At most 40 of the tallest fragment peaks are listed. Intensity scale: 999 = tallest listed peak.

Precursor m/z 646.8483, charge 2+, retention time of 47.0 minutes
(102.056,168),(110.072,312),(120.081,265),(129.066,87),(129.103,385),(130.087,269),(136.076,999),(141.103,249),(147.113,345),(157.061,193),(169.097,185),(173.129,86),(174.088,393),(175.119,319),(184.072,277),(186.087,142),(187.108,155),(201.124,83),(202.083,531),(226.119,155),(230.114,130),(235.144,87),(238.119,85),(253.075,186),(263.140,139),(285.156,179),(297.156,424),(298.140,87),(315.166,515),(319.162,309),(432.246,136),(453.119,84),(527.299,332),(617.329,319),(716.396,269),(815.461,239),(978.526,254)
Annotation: y1 (147.113); y3 (319.162); y4 (432.246); y6 (617.329); y7 (716.396); y8 (815.461); y9 (978.526); b2 (202.083); b3 (315.166); y1-H2O (129.103); y1-NH3 (130.087); b2-H2O (184.072); b3-H2O (297.156); b3-NH3 (298.140); a2 (174.088); int SI-CO (173.129); int AN (186.087); int SI (201.124); int YV-CO (235.144); int YV (263.140); int VAN (285.156); imm. Y (136.076)
Peptide: NSIYVVANIGDK
Assignment confidence: almost certain, 99%
Modifications: none | Formula: C57H93N15O19 | Calculated monoisotopic mass: 1291.6772 Da | Precursor mass error: +3.7 ppm | Backbone bonds with an ion: 8 of 11 | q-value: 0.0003 | Measured neutral mass: 1291.682 Da

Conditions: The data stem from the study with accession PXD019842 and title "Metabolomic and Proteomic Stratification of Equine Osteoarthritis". Sample species: Equus caballus. Experimental condition: material: synovial fluid; extract: ProteoMiner depleted. Enzyme: trypsin. The spectra were recorded on Q Exactive.